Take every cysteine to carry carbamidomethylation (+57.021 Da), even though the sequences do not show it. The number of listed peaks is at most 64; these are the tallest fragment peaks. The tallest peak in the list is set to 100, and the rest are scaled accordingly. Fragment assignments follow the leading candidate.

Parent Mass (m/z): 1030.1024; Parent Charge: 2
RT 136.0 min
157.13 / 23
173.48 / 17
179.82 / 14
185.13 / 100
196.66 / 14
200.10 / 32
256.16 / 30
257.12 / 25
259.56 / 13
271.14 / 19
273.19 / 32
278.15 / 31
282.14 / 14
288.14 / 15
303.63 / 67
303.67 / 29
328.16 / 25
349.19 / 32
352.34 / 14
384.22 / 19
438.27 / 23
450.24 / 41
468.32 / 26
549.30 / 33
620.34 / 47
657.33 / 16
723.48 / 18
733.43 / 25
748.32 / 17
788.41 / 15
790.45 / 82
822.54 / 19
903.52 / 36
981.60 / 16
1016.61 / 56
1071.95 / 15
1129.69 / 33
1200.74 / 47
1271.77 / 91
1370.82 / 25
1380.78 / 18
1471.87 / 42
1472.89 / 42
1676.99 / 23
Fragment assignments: 185.13 b2 | 1271.77 y13 | 790.45 y8 | 1016.61 y10 | 620.34 y6 | 1200.74 y12 | 1471.87 y15 | 450.24 y4 | 903.52 y9 | 549.30 y5 | 1129.69 y11 | 200.10 AQ internal | 349.19 y3 | 278.15 y2 | 256.16 b3 | 1370.82 y14 | 328.16 AAQG internal | 733.43 y7 | 257.12 AQG internal | 157.13 a2 | 271.14 AAQ internal | 384.22 b4
Proposed peptides:
1. IAAQGFTVAAILLGLAVTAMK	secure, 99%
PTMs: none
Elemental formula: C95H163N23O25S
Calculated mass: 2058.1911 Da
Mass error: -0.4 ppm
Cleavages seen: 17 of 20
Protein match: HIG1 domain family member 2A, mitochondrial (HIGD2A, Q9BW72)
Measured neutral mass: 2058.190 Da

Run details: The study's record names Caenorhabditis elegans and Homo sapiens. Digestion protease: trypsin. Fragmentation by HCD; spectra measured on Q Exactive HF.